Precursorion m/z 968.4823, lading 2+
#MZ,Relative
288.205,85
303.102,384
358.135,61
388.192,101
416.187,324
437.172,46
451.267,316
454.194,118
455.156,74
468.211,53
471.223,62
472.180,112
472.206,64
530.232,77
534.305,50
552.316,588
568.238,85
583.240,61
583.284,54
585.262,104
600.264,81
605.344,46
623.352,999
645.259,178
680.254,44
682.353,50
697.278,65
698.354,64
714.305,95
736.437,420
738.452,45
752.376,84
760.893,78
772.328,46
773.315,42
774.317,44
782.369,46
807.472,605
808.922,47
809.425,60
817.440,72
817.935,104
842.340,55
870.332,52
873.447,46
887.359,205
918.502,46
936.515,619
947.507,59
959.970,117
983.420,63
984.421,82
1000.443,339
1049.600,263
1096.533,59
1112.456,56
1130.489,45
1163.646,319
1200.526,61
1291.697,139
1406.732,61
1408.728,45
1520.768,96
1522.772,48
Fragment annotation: y2 at 288.205, b2 at 303.102, int NDQ at 358.135, a3 at 388.192, b3 at 416.187, y3 at 451.267, int INDQ at 471.223, int NDQN at 472.180, int EIND at 472.206, b4 at 530.232, y4-H2O at 534.305, y4 at 552.316, y5-H2O at 605.344, y5 at 623.352, b5 at 645.259, y6 at 736.437, y13-NH3²⁺ at 752.376, y13²⁺ at 760.893, b6 at 773.315, y7 at 807.472, y14-NH3²⁺ at 808.922, y14-NH3²⁺+i at 809.425, y14²⁺ at 817.440, y14²⁺+i at 817.935, b7-NH3 at 870.332, y15-NH3²⁺ at 873.447, b7 at 887.359, y8-H2O at 918.502, y8 at 936.515, precursor-NH3²⁺ at 959.970, b8-NH3 at 983.420, b8 at 1000.443, y9 at 1049.600, b9-NH3 at 1112.456, y10 at 1163.646, b10 at 1200.526, y11 at 1291.697, y12 at 1406.732, y13 at 1520.768
Leading candidate: [Acetyl]-MEINDQNLEALATYLR, 0.99
Precursor error: +4.8 ppm | Matched intensity: 83% | Bonds covered: 13 of 15

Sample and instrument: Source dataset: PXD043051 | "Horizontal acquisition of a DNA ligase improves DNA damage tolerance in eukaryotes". The sample analysed here came from Adineta vaga. Conditions of this sample: material: whole animal soluble protein extract. Digestion was done with trypsin. The measurements were made on timsTOF Pro.